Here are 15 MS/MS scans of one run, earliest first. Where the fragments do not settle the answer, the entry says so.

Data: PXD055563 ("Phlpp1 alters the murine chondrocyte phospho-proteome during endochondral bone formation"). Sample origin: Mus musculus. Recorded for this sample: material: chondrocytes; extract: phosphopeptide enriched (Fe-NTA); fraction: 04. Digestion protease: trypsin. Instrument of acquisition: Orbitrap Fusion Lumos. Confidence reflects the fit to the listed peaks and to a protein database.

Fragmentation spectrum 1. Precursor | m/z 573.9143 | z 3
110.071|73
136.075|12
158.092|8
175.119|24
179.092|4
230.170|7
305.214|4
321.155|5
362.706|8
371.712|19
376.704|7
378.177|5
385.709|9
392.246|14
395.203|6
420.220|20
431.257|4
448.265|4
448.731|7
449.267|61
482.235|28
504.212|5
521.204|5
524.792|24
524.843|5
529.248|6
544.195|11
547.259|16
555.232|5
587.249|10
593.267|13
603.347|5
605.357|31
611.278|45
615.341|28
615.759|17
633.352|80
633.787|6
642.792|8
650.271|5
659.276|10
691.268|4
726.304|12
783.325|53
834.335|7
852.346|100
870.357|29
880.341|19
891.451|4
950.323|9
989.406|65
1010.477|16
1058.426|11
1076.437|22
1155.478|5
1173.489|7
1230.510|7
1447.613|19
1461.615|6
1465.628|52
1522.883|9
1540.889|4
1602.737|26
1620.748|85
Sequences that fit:
#1 (tmtpro)-SGPSHS(ph)GDESGYR (98%)
Modifications: a TMTpro tag on the N-terminus and phosphorylation on S6
Organism: Mus musculus
Order not fixed by the main ion series: P3-S4, G11-Y12
Ion assignments:
110.071 → immonium H
136.075 → immonium Y
158.092 → y1-NH3
175.119 → y1
305.214 → tag ion
321.155 → y2-NH3
376.704 → b5-H2O^2+
378.177 → y3-NH3
385.709 → b5^2+
392.246 → b1
395.203 → y3
420.220 → b6-H3PO4^2+
431.257 → b2-H2O
448.731 → b7-H3PO4^2+
449.267 → b2
482.235 → y4
544.195 → y9^2+
555.232 → b8^2+
587.249 → y11-H3PO4^2+
593.267 → y5-H2O
605.357 → a4
611.278 → y5
615.341 → b4-H2O
615.759 → y12-H3PO4^2+
633.352 → b4
642.792 → b11-H3PO4^2+
726.304 → y6
783.325 → y7
852.346 → y8-H3PO4
950.323 → y8
989.406 → y9-H3PO4
1076.437 → y10-H3PO4
1173.489 → y11-H3PO4
1230.510 → y12-H3PO4

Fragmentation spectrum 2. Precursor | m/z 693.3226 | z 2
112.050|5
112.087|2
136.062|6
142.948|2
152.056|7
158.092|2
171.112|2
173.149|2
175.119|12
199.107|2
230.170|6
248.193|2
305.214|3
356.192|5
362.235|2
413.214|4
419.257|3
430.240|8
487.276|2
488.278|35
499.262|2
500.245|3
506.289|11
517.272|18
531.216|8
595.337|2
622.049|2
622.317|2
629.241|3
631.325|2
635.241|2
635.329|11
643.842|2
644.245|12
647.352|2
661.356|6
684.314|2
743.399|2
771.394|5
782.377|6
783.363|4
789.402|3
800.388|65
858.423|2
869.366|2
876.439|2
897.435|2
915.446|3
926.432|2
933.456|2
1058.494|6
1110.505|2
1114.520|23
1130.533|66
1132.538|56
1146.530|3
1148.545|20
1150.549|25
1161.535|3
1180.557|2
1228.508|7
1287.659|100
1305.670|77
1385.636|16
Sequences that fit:
#1 (tmtpro)-GGS(ph)PGESGPTR (99%)
Modifications: a TMTpro tag on the N-terminus and phosphorylation on S3
Organism: Mus musculus
Order not fixed by the main ion series: P4-E6, G8-T10
Ion assignments:
112.087 → immonium R-NH3
158.092 → y1-NH3
175.119 → y1
305.214 → tag ion
356.192 → y3-NH3
362.235 → b1
413.214 → y4-NH3
419.257 → b2
430.240 → y4
488.278 → b3-H3PO4
499.262 → y5-H2O
500.245 → y5-NH3
517.272 → y5
684.314 → precursor-H2O^2+
771.394 → b6-H3PO4
782.377 → y8-H2O
783.363 → y8-NH3
800.388 → y8
858.423 → b7-H3PO4
869.366 → b6
915.446 → b8-H3PO4
926.432 → y10-H3PO4
1385.636 → precursor

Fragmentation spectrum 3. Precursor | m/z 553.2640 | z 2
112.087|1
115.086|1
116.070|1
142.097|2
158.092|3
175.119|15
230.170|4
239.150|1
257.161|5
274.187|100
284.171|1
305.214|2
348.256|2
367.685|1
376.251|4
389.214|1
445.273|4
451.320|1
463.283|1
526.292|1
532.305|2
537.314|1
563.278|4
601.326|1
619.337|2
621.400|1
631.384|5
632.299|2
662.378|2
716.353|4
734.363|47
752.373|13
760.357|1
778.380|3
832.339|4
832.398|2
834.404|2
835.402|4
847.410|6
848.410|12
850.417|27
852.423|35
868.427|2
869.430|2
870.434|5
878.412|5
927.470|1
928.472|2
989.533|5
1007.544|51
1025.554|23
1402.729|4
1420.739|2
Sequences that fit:
#1 (tmtpro)-AS(ph)SSDVR (55%)
#2 (tmtpro)-ASSS(ph)DVR (20%)
#3 (tmtpro)-ASS(ph)SDVR (20%)
Organism: Mus musculus
Ion assignments, assuming the first:
112.087 → immonium R-NH3
158.092 → y1-NH3
175.119 → y1
257.161 → y2-NH3
274.187 → y2
305.214 → tag ion
348.256 → a1
376.251 → b1
389.214 → y3
445.273 → b2-H3PO4
532.305 → b3-H3PO4
563.278 → y5
619.337 → b4-H3PO4
632.299 → y6-H3PO4
734.363 → b5-H3PO4
832.339 → b5

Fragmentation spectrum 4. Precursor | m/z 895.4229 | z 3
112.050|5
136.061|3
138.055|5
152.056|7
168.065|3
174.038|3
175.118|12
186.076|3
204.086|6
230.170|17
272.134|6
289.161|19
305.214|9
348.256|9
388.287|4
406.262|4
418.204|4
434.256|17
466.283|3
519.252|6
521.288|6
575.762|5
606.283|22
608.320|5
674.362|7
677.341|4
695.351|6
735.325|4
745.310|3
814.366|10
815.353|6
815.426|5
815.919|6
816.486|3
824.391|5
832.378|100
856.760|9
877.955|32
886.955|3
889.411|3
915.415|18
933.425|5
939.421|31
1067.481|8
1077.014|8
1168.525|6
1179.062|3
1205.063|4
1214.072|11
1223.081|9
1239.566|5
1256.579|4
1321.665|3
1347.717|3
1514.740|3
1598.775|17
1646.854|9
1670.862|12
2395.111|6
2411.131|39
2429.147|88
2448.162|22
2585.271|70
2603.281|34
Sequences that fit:
#1 (tmtpro)-ESSSEDQTAK(tmtpro)T(ph)PESTENR (99%)
Modifications: a TMTpro tag on the N-terminus, a TMTpro tag on K10 and phosphorylation on T11
Organism: Mus musculus
Order not fixed by the main ion series: K10-T11
Ion assignments:
175.118 → y1
272.134 → y2-NH3
289.161 → y2
305.214 → tag ion
406.262 → a1
418.204 → y3
434.256 → b1
519.252 → y4
521.288 → b2
606.283 → y5
608.320 → b3
674.362 → y9-H3PO4^2+
677.341 → b4-H2O
695.351 → b4
735.325 → y6
814.366 → y7-H2O
815.353 → y7-NH3
824.391 → b5
832.378 → y7
877.955 → b11-H3PO4^2+
889.411 → precursor-H2O^3+
915.415 → y8-H3PO4
939.421 → b6
1067.481 → b7
1077.014 → y17-H3PO4^2+
1168.525 → b8
1239.566 → b9
1347.717 → y9-H3PO4

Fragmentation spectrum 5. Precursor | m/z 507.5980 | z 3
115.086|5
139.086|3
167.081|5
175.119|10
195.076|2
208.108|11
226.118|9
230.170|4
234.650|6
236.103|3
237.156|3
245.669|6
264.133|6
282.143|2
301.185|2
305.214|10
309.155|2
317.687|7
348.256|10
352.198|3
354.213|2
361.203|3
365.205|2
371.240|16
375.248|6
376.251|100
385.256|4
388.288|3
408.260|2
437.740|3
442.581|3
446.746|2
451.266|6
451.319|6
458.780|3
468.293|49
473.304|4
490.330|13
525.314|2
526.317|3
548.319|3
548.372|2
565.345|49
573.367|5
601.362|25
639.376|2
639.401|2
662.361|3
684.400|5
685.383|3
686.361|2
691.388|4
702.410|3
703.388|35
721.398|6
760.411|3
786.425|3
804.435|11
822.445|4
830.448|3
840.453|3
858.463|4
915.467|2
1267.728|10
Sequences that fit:
#1 (tmtpro)-APQTSS(ph)PPPVR (98%)
Modifications: a TMTpro tag on the N-terminus and phosphorylation on S6
Organism: Mus musculus
Order not fixed by the main ion series: S5-S6, P9-V10
Ion assignments:
175.119 → y1
226.118 → internal PQ
234.650 → y4^2+
305.214 → tag ion
317.687 → y6-H3PO4^2+
348.256 → a1
354.213 → y3-NH3
361.203 → y7-H3PO4^2+
371.240 → y3
376.251 → b1
451.266 → y4-NH3
468.293 → y4
473.304 → b2
548.319 → y5-NH3
565.345 → y5
573.367 → a3
601.362 → b3
684.400 → b4-H2O
685.383 → b4-NH3
702.410 → b4
721.398 → y7-H3PO4
822.445 → y8-H3PO4
858.463 → b6-H3PO4

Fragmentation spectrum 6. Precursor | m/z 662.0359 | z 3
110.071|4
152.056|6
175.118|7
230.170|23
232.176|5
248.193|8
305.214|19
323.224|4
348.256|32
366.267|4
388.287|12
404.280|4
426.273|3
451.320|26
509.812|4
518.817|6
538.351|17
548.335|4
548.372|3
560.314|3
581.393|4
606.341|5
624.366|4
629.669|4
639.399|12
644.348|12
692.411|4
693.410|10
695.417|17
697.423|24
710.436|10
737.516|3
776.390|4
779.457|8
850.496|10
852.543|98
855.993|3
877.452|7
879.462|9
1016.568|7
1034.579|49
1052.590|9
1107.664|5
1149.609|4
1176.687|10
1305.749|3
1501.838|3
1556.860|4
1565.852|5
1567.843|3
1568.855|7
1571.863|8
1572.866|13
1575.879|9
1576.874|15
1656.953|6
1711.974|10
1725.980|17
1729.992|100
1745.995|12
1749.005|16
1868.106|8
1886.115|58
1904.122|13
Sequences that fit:
#1 (tmtpro)-K(tmtpro)DPSAS(ph)ATSK(tmtpro) (99%)
Modifications: a TMTpro tag on the N-terminus, a TMTpro tag on K1, phosphorylation on S6 and a TMTpro tag on K10
Order not fixed by the main ion series: P3-S4
Ion assignments:
305.214 → tag ion
451.320 → y1
509.812 → b4-H2O^2+
518.817 → b4^2+
538.351 → y2
624.366 → b7-H3PO4^2+
639.399 → y3
693.410 → y4-NH3
710.436 → y4
737.516 → b1
779.457 → y5-H3PO4
850.496 → y6-H3PO4
852.543 → b2
1034.579 → y8-H3PO4
1107.664 → b5
1149.609 → y9-H3PO4
1176.687 → b6-H3PO4

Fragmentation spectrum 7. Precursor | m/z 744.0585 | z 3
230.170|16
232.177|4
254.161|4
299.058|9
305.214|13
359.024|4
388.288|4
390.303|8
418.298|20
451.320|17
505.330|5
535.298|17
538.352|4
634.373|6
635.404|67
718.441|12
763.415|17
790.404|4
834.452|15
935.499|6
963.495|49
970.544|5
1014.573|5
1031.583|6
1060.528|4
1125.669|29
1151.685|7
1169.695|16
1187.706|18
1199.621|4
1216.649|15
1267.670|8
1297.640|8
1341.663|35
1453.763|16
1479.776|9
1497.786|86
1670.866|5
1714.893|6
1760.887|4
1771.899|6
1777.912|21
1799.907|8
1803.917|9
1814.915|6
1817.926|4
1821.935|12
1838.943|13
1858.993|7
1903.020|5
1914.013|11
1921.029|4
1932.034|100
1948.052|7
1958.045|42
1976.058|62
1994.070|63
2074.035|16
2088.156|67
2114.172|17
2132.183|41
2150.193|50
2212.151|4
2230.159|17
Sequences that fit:
#1 (tmtpro)-LSEEAEPRPTT(ph)PSK(tmtpro) (95%)
Modifications: a TMTpro tag on the N-terminus, phosphorylation on T11 and a TMTpro tag on K14
Organism: Mus musculus
Order not fixed by the main ion series: P7-R8, P9-T11
Ion assignments:
305.214 → tag ion
390.303 → a1
418.298 → b1
451.320 → y1
505.330 → b2
538.352 → y2
634.373 → b3
635.404 → y3
718.441 → y4-H3PO4
763.415 → b4
834.452 → b5
935.499 → a6
963.495 → b6
1169.695 → y8-H3PO4
1199.621 → b8-NH3
1216.649 → b8
1267.670 → y8
1497.786 → b11-H3PO4
1714.893 → y13-H3PO4
2230.159 → precursor

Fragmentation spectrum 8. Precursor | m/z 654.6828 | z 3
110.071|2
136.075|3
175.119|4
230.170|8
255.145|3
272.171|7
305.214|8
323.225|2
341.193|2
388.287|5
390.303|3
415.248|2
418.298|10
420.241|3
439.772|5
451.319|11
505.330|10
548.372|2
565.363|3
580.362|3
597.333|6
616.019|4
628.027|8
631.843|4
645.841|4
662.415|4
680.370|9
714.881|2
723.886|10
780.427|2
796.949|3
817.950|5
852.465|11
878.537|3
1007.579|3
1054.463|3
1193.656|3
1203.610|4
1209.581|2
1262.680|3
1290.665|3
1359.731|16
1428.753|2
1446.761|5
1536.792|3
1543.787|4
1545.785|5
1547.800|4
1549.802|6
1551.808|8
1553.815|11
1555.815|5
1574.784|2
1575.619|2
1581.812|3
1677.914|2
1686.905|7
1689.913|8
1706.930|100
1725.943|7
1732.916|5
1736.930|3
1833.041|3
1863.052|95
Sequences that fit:
#1 (tmtpro)-LSPS(ph)WESSK(tmtpro)PR (99%)
Modifications: a TMTpro tag on the N-terminus, phosphorylation on S4 and a TMTpro tag on K9
Organism: Mus musculus
Order not fixed by the main ion series: P3-S4, S7-K9
Ion assignments:
175.119 → y1
255.145 → y2-NH3
272.171 → y2
305.214 → tag ion
390.303 → a1
418.298 → b1
439.772 → y5^2+
505.330 → b2
597.333 → y7^2+
631.843 → y8-H3PO4^2+
680.370 → y9-H3PO4^2+
723.886 → y10-H3PO4^2+
796.949 → b9-H3PO4^2+
878.537 → y5
1007.579 → y6
1193.656 → y7
1262.680 → y8-H3PO4
1359.731 → y9-H3PO4
1446.761 → y10-H3PO4

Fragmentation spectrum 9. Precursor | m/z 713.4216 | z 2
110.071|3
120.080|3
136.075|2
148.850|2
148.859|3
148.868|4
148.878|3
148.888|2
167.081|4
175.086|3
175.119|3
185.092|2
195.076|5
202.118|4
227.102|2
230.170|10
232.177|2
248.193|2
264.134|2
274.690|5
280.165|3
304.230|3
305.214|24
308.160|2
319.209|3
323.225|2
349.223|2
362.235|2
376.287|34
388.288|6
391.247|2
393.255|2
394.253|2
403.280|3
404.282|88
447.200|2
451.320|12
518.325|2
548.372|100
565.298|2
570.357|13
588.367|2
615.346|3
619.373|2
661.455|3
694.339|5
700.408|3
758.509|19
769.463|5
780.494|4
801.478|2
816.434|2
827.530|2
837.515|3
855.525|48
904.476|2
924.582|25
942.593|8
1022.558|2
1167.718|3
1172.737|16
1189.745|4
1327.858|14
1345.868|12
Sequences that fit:
#1 (tmtpro)-VPS(ph)PLPK(tmtpro) (99%)
Modifications: a TMTpro tag on the N-terminus, phosphorylation on S3 and a TMTpro tag on K7
Organism: Mus musculus
Order not fixed by the main ion series: P2-S3
Ion assignments:
305.214 → tag ion
376.287 → a1
404.282 → b1
451.320 → y1
548.372 → y2
570.357 → b3-H3PO4
661.455 → y3
758.509 → y4
780.494 → b5-H3PO4
827.530 → y5-H3PO4
924.582 → y6-H3PO4
1022.558 → y6

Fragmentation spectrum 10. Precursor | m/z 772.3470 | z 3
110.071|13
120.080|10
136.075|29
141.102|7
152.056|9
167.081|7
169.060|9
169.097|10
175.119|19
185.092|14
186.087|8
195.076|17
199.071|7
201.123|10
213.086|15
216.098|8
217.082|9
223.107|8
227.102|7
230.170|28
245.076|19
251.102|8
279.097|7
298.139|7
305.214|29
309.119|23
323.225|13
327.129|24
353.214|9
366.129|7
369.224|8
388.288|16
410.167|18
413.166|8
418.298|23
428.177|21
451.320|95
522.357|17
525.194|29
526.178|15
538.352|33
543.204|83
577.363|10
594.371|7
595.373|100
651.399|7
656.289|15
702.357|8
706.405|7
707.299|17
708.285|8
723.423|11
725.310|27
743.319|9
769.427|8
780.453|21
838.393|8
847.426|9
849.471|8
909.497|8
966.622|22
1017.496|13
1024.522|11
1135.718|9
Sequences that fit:
#1 (ac)-S(ph)TNTDLSLSSYDEGQGSK(tmtpro) (50%)
#2 (ac)-ST(ph)NTDLSLSSYDEGQGSK(tmtpro) (35%)
#3 (ac)-STNT(ph)DLSLSSYDEGQGSK(tmtpro) (10%)
Organism: Mus musculus
Ion assignments, assuming the first:
136.075 → immonium Y
186.087 → internal GQ
199.071 → internal TD-H2O
201.123 → internal LS
213.086 → b2-H3PO4
216.098 → internal TN
217.082 → internal TD
223.107 → internal SY-CO
245.076 → internal DE
251.102 → internal SY
279.097 → internal YD
305.214 → tag ion
327.129 → b3-H3PO4
353.214 → y4-H2O^2+
366.129 → internal SYD
428.177 → b4-H3PO4
451.320 → y1
538.352 → y2
543.204 → b5-H3PO4
577.363 → y3-H2O
595.373 → y3
656.289 → b6-H3PO4
706.405 → y4-NH3
743.319 → b7-H3PO4
780.453 → y5
909.497 → y6
1024.522 → y7

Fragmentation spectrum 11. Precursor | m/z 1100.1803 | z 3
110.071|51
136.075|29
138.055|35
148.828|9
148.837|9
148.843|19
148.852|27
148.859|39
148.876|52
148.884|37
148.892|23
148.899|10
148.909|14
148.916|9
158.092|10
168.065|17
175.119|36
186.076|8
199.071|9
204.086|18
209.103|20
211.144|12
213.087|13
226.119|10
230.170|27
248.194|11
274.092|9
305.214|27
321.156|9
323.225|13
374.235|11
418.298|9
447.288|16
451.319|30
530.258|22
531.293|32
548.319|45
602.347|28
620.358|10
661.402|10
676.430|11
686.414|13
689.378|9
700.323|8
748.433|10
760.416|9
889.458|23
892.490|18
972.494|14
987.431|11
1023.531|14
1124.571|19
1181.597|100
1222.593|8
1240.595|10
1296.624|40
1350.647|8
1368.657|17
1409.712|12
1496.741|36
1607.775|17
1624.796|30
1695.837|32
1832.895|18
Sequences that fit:
#1 (tmtpro)-S(ph)LDSAETYSQHAQSLDGTMGSSIPLYR (95%)
Modifications: a TMTpro tag on the N-terminus and phosphorylation on S1
Organism: Mus musculus
Order not fixed by the main ion series: S1-D3, S4-E6, T7-Q10, G20-S21, P24-Y26
Ion assignments:
110.071 → immonium H
136.075 → immonium Y
158.092 → y1-NH3
175.119 → y1
209.103 → internal HA
211.144 → internal IP
305.214 → tag ion
321.156 → y2-NH3
531.293 → y4-NH3
548.319 → y4
602.347 → b3-H3PO4
661.402 → y5
689.378 → b4-H3PO4
700.323 → b3
748.433 → y6
760.416 → b5-H3PO4
889.458 → b6-H3PO4
892.490 → y8
987.431 → b6
1023.531 → y9
1124.571 → y10
1181.597 → y11
1240.595 → b9-H3PO4
1296.624 → y12
1368.657 → b10-H3PO4
1409.712 → y13
1496.741 → y14
1607.775 → y15-NH3
1624.796 → y15
1695.837 → y16
1832.895 → y17

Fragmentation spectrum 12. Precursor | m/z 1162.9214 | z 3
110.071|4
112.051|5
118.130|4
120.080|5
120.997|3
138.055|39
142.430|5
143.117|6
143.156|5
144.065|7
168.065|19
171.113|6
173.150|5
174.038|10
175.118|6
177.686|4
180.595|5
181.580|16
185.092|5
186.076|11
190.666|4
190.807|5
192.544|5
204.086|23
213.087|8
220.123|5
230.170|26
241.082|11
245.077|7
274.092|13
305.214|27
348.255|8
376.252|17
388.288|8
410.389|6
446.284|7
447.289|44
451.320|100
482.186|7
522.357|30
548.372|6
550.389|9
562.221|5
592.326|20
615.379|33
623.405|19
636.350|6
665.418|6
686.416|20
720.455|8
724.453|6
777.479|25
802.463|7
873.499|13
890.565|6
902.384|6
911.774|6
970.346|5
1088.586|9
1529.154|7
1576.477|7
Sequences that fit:
#1 (tmtpro)-SAEPLANTVLAS(ph)ETEEEGNAQALGPTAK(tmtpro) (55%)
#2 (tmtpro)-SAEPLANTVLASET(ph)EEEGNAQALGPTAK(tmtpro) (20%)
#3 (tmtpro)-SAEPLANT(ph)VLASETEEEGNAQALGPTAK(tmtpro) (10%)
Organism: Mus musculus
Ion assignments, assuming the first:
305.214 → tag ion
451.320 → y1
522.357 → y2
592.326 → b3
623.405 → y3
720.455 → y4
777.479 → y5
802.463 → b5
873.499 → b6
890.565 → y6
1088.586 → b8

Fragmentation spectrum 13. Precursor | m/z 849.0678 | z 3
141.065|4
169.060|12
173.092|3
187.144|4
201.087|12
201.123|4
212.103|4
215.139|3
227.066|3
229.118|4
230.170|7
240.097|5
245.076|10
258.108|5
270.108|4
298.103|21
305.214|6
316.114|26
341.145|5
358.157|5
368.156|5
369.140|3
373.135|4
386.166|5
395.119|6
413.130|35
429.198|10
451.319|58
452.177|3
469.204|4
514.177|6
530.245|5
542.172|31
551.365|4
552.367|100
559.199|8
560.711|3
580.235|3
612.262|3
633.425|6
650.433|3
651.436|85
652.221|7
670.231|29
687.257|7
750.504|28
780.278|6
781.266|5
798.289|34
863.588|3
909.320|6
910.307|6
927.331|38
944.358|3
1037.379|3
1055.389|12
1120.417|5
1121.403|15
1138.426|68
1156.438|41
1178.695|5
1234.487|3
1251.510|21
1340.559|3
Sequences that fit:
#1 (ac)-S(ph)GEDEQQEQTIAEDLVVTK(tmtpro) (99%)
Modifications: acetylation on the N-terminus, phosphorylation on S1 and a TMTpro tag on K19
Organism: Mus musculus
Order not fixed by the main ion series: S1-I11, A12-D14
Ion assignments:
169.060 → b2-H3PO4
173.092 → internal AE-CO
187.144 → internal TI-CO
201.087 → internal AE
201.123 → internal VT
215.139 → internal TI
227.066 → internal ED-H2O
229.118 → internal DL
240.097 → internal EQ-H2O
245.076 → internal ED
258.108 → internal EQ
298.103 → b3-H3PO4
305.214 → tag ion
316.114 → internal AED
368.156 → internal EQQ-H2O
373.135 → internal DEQ
386.166 → internal EQQ
413.130 → b4-H3PO4
429.198 → internal IAED
451.319 → y1
542.172 → b5-H3PO4
552.367 → y2
633.425 → y3-H2O
651.436 → y3
670.231 → b6-H3PO4
750.504 → y4
798.289 → b7-H3PO4
863.588 → y5
927.331 → b8-H3PO4
1055.389 → b9-H3PO4
1156.438 → b10-H3PO4
1178.695 → y8
1340.559 → b12-H3PO4

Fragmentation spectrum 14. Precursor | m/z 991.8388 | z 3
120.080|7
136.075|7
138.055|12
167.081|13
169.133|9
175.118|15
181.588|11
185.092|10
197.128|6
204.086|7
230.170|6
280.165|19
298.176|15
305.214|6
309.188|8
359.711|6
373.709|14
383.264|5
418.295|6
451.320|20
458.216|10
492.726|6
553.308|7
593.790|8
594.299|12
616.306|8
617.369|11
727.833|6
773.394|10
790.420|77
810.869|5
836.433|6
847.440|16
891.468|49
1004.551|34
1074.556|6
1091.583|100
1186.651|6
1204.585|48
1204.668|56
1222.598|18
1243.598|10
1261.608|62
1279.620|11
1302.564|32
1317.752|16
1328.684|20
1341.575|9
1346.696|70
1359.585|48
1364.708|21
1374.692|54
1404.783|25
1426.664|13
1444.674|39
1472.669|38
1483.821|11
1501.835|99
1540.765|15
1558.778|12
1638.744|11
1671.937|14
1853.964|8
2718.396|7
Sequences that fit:
#1 (tmtpro)-RSS(ph)EASQGDGLPSLLSLTPVQQYR (60%)
#2 (tmtpro)-RS(ph)SEASQGDGLPSLLSLTPVQQYR (35%)
Organism: Mus musculus
Ion assignments, assuming the first:
136.075 → immonium Y
167.081 → internal PS-H2O
169.133 → internal PV-CO
175.118 → y1
185.092 → internal PS
197.128 → internal PV
280.165 → internal LPS-H2O
298.176 → internal LPS
305.214 → tag ion
309.188 → b3-H3PO4^2+
373.709 → b4-H3PO4^2+
458.216 → b5^2+
492.726 → b6-H2O^2+
594.299 → y4
616.306 → internal PVQQY
617.369 → b3-H3PO4
727.833 → b11-H2O^2+
773.394 → y6-NH3
790.420 → y6
836.433 → b14-H3PO4^2+
891.468 → y7
1004.551 → y8
1074.556 → y9-NH3
1091.583 → y9
1186.651 → y10-H2O
1204.585 → b9-H3PO4
1204.668 → y10
1261.608 → b10-H3PO4
1302.564 → b9
1317.752 → y11
1341.575 → b10-H2O
1359.585 → b10
1374.692 → b11-H3PO4
1404.783 → y12
1444.674 → a11
1472.669 → b11
1483.821 → y13-H2O
1501.835 → y13
1558.778 → b13-H3PO4
1638.744 → b13-H2O
1671.937 → y15

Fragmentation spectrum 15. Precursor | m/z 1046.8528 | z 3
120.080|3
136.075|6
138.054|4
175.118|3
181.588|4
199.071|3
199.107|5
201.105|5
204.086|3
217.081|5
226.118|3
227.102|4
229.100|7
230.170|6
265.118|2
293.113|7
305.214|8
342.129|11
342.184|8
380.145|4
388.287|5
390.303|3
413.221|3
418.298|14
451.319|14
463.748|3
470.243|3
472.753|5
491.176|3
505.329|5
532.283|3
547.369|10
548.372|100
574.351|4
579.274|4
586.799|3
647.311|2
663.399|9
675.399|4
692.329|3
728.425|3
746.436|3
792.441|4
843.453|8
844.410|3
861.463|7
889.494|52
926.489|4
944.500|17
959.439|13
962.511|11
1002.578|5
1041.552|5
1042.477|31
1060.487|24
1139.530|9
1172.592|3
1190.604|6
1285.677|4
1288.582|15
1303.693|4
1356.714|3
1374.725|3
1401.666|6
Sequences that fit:
#1 (tmtpro)-LSS(ph)TADTPMLAGVSEYELPEDPK(tmtpro) (70%)
#2 (tmtpro)-LSST(ph)ADTPMLAGVSEYELPEDPK(tmtpro) (25%)
Organism: Mus musculus
Ion assignments, assuming the first:
136.075 → immonium Y
199.071 → internal DT-H2O
199.107 → internal TP
201.105 → internal PM-CO
217.081 → internal DT
227.102 → internal PE
229.100 → internal PM
265.118 → internal EY-CO
293.113 → internal EY
305.214 → tag ion
342.129 → internal PED
342.184 → internal PML
380.145 → internal SEY
390.303 → a1
413.221 → internal PMLA
418.298 → b1
451.319 → y1
470.243 → internal PMLAG
505.329 → b2
548.372 → y2
574.351 → b3-H3PO4
663.399 → y3
675.399 → b4-H3PO4
746.436 → b5-H3PO4
792.441 → y4
844.410 → b5
861.463 → b6-H3PO4
889.494 → y5
959.439 → b6
962.511 → b7-H3PO4
1002.578 → y6
1042.477 → b7-H2O
1060.487 → b7
1139.530 → b8-H2O
1190.604 → b9-H3PO4
1288.582 → b9
1303.693 → b10-H3PO4
1374.725 → b11-H3PO4
1401.666 → b10